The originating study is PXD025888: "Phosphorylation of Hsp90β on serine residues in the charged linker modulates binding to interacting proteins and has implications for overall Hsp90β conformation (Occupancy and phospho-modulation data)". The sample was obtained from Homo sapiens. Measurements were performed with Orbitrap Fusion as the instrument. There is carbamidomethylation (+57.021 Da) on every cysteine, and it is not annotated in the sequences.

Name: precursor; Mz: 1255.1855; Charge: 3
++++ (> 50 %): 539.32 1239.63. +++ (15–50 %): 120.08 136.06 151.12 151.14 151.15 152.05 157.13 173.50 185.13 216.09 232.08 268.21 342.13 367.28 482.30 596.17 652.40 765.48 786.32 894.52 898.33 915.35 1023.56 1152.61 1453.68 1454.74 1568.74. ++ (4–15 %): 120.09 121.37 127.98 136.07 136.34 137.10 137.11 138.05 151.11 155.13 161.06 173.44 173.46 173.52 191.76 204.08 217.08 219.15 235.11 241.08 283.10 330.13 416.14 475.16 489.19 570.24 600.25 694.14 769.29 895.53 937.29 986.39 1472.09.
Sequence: ALENGDADEPS(ph)FS(ph)DPEDFVDDVSEEELLGDVLK(+8)
Confidence in the match: 99%
Formula: C148[13C]6H233N33[15N]2O70P2
Calculated monoisotopic mass: 3762.5366 Da
Precursor mass error: -0.5 ppm
Intensity explained: 60%
Bond coverage: 16 of 32
Source protein: Eukaryotic translation initiation factor 3 subunit B (EIF3B, P55884)
Precursor neutral mass: 3762.535 Da
Peaks accounted for:
imm(F)	120.08
y(1)-H2O	137.11
y(1)	155.13
a(2)	157.13
b(2)	185.13
internal-SE	217.08
y(2)	268.21
internal-VDD	330.13
internal-DEP	342.13
y(3)	367.28
internal-ENGD	416.14
internal-SEEE	475.16
y(4)	482.30
internal-PEDF	489.19
y(5)	539.32
b(6)	600.25
y(6)	652.40
internal-PS(ph)FS(ph)D	694.14
y(7)	765.48
b(8)-NH3	769.29
b(8)	786.32
y(8)	894.52
y(8) isotope	895.53
b(9)-NH3	898.33
b(9)	915.35
y(9)	1023.56
y(10)	1152.61
y(11)	1239.63
y(14)	1568.74